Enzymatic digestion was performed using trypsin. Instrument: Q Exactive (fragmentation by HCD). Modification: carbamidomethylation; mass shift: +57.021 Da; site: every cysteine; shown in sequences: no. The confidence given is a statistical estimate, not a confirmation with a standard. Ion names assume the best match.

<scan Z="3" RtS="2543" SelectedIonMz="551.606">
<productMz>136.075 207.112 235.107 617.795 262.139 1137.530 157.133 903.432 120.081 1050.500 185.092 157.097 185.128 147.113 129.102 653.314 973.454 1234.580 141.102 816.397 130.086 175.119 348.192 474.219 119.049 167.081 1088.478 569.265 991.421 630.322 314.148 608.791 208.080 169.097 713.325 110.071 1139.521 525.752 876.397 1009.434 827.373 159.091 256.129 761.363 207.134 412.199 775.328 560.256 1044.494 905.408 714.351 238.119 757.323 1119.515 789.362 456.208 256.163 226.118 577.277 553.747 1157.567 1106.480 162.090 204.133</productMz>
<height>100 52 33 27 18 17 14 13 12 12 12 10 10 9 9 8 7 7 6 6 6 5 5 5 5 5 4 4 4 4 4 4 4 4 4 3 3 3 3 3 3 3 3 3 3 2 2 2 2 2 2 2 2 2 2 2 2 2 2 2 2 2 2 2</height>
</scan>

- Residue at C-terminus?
  K (lysine).

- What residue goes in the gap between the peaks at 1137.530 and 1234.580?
  The observed gap, 97.050, agrees with the residue mass of proline (P), 97.053.

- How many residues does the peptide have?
  Peptide length = 14 residues.

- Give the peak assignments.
  147.11 (y1 +K), 262.14 (y2 +D), 474.22 (y4 +PD), 630.32 (y5 +R), 816.40 (y6 +W), 903.43 (y7 +S), 1050.50 (y8 +F), 525.75 (y8 2+), 1137.53 (y9 +S), 569.27 (y9 2+), 1234.58 (y10 +P), 617.80 (y10 2+), 653.31 (y11 2+ +A), 235.11 (b2 +YA), 348.19 (b3 +I), 129.10 (y1-H2O), 130.09 (y1-NH3), 456.21 (y4-H2O), 1119.52 (y9-H2O), 608.79 (y10-H2O 2+), 207.11 (a2), 141.10 (AP-CO internal), 157.10 (PS-CO internal), 157.13 (AI-CO internal), 167.08 (PS-H2O internal), 169.10 (AP internal), 185.09 (PS internal), 185.13 (AI internal), 238.12 (APS-H2O internal), 256.13 (APS internal), 256.16 (AIA internal), 120.08 (imm F), 136.08 (imm Y), 159.09 (imm W)

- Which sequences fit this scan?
  YAIAPSFSWRPDDK - almost certain

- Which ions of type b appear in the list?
  b2 and b3.

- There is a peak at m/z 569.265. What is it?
  m/z 569.265: y9 2+, the last 9 residues (SFSWRPDDK), charge 2+.